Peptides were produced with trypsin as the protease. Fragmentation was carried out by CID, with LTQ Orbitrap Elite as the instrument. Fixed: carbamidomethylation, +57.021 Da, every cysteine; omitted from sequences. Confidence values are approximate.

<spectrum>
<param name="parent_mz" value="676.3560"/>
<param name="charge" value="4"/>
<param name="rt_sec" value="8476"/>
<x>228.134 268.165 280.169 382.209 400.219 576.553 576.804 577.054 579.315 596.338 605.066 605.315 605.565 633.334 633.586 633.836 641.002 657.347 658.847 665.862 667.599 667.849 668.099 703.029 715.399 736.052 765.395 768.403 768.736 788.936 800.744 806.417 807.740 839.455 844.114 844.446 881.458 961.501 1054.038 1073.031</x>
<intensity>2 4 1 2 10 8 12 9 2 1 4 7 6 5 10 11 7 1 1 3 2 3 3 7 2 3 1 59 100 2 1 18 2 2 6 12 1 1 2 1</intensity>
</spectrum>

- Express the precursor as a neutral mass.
  Mass (neutral) 2701.395 Da, computed as (m/z − 1.00728) × 4.

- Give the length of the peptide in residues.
  The peptide has 23 residues.

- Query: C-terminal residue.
  R, that is, arginine.

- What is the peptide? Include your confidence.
  * ATLNPVWNETFVFNLKPGDVERR	secure, 99%

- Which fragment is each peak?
  768.736 [y19^3 13C], 768.403 [y19^3], 806.417 [y20^3], 844.446 [y21^3 13C], 633.836 [y21^4 13C2], 633.586 [y21^4 13C], 400.219 [b4], 703.029 [y17^3], 641.002 [y16^3], 605.315 [y20^4 13C], 844.114 [y21^3], 605.565 [y20^4 13C2], 633.334 [y21^4], 268.165 [b3-H2O], 605.066 [y20^4], 736.052 [y18^3], 665.862 [y11^2], 715.399 [y12^2], 839.455 [y14^2], 382.209 [b4-H2O], 1054.038 [y17^2], 228.134 [int. LN], 788.936 [y13^2], 579.315 [b6-NH3], 657.347 [y11-NH3^2], 280.169 [y4^2], 765.395 [b7-NH3], 596.338 [b6]